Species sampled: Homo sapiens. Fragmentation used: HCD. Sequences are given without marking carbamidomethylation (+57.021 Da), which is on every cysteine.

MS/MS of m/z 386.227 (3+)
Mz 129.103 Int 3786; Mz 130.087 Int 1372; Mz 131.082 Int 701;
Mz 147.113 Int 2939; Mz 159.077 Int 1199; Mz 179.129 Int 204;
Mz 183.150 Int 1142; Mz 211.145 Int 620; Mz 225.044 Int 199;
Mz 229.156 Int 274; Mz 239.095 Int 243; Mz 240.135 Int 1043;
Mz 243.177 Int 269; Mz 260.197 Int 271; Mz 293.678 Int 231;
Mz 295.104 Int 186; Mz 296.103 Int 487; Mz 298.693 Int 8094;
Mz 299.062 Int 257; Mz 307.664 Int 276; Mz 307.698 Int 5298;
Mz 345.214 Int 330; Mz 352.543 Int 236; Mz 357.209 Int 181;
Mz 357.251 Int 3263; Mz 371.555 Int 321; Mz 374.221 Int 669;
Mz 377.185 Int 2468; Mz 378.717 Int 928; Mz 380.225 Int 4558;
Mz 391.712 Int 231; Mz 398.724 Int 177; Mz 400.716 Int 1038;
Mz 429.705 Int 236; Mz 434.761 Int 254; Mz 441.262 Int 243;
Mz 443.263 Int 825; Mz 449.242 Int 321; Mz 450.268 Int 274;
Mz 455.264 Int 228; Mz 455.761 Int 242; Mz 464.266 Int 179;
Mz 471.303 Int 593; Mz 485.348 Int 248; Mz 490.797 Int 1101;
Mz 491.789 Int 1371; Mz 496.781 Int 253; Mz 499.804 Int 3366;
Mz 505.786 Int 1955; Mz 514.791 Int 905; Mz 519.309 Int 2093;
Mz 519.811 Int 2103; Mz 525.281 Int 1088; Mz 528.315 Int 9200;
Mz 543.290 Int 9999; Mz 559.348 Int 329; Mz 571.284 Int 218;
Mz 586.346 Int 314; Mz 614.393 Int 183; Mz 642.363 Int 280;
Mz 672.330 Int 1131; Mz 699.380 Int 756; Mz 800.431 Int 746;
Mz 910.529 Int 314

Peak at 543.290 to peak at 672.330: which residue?
It works out to 129.040, which fits glutamate (E) (residue mass 129.043).

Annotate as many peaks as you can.
543.290: b5, 528.315: y9^2+, 298.693: y5-18^2+, 307.698: y5^2+, 380.225: prec-18^3+, 129.103: y1-18, 499.804: y8^2+, 357.251: y3, 147.113: y1, 519.811: y9-18^2+ M+1, 519.309: y9-18^2+, 505.786: b9^2+, 130.087: y1-17, 159.077: b2, 183.150: PI-28 internal, 672.330: b6, 490.797: y8-18^2+, 525.281: b5-18, 400.716: b7^2+, 443.263: y7^2+, 800.431: b7, 131.082: a2, 211.145: PI internal, 449.242: b8^2+, 260.197: y2, 243.177: y4^2+, 496.781: b9-18^2+, 485.348: y4, 352.543: y9^3+, 391.712: b7-18^2+, 179.129: y3^2+, 614.393: y5

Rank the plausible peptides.
TGLRDEKPIK
Probability correct: 99%